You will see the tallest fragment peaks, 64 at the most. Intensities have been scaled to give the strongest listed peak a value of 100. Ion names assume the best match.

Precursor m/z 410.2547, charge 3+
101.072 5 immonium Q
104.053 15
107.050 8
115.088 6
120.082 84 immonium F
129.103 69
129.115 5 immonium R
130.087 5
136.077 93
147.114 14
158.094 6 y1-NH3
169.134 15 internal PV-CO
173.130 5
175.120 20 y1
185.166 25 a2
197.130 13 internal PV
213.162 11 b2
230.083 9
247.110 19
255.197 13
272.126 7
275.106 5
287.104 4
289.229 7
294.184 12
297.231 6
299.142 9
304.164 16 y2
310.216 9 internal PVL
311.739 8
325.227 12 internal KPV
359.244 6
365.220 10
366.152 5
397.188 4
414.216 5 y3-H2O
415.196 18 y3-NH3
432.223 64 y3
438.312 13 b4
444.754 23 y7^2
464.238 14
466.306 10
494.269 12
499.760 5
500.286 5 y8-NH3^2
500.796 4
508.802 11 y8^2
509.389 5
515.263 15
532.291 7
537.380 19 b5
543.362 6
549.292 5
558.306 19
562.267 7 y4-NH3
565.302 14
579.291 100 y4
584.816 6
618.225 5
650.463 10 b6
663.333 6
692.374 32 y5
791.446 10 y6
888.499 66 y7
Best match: VLKPVLFQER [99%]
Mods: none; Molecular formula: C58H97N15O14; Precursor error: +6.8 ppm; Explained intensity: 56%; Backbone bonds with an ion: 8 of 9; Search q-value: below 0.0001

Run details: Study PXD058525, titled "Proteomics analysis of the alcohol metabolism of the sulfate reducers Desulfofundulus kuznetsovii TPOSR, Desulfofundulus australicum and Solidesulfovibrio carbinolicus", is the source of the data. The sample: material: cells; genotype: wild type; treatment: electron donor: ethanol; dose: 20 mM; medium: sulfate basal medium with cobalt and vitamin B12; time: mid-exponential phase. The proteins were cleaved with trypsin. Precursors were fragmented using HCD; instrument: Orbitrap Exploris 480.